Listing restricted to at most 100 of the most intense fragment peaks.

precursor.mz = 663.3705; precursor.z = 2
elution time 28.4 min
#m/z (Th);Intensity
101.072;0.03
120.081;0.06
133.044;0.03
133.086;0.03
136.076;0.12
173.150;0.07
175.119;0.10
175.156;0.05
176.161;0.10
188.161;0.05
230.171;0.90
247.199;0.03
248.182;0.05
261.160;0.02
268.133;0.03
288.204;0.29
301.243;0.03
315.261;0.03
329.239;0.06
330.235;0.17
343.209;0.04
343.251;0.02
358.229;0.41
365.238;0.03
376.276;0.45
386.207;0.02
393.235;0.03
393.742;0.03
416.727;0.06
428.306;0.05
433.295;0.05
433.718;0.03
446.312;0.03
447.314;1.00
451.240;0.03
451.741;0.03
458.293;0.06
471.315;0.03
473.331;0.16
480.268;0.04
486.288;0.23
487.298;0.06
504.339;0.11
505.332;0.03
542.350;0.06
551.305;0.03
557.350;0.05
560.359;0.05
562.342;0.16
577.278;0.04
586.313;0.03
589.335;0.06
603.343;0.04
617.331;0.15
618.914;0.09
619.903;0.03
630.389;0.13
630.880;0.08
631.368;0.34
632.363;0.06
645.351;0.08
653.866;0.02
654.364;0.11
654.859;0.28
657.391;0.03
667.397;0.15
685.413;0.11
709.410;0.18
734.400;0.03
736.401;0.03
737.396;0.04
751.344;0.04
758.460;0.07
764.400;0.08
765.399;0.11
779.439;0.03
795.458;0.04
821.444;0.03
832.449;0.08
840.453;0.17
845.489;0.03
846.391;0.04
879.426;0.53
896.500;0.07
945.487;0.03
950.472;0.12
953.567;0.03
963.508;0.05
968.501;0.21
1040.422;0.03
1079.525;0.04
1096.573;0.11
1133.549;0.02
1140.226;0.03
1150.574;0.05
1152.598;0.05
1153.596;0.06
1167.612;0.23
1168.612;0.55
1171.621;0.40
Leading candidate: (+229.16)-QQMFDAK(+229.16)
Est. probability: 0.99
Molecular formula: C53[13C]8H98N12[15N]2O16S
Calculated monoisotopic mass: 1324.7215 Da
Mass error: +3.7 ppm
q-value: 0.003
Observed mass: 1324.726 Da
Peptide ends: one end was not made by the enzyme
Fragment assignments:
y1: 376.276
y2: 447.314
y3: 562.342
y4: 709.410
y5: 840.453
y6: 968.501
b1: 358.229
b2: 486.288
b3: 617.331
b4: 764.400
b5: 879.426
b6: 950.472
a1: 330.235
a2: 458.293
a3: 589.335
a4: 736.401
p-H2O++: 654.364
p-NH3++: 654.859
Q immonium: 101.072
F immonium: 120.081
tag ion: 230.171

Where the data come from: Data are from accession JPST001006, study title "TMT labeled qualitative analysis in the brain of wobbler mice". The sample was obtained from Mus musculus. Experimental condition: material: brain; tmt mix: wobbler and wild type; fraction: 12. Digested with trypsin. Recorded on Q Exactive.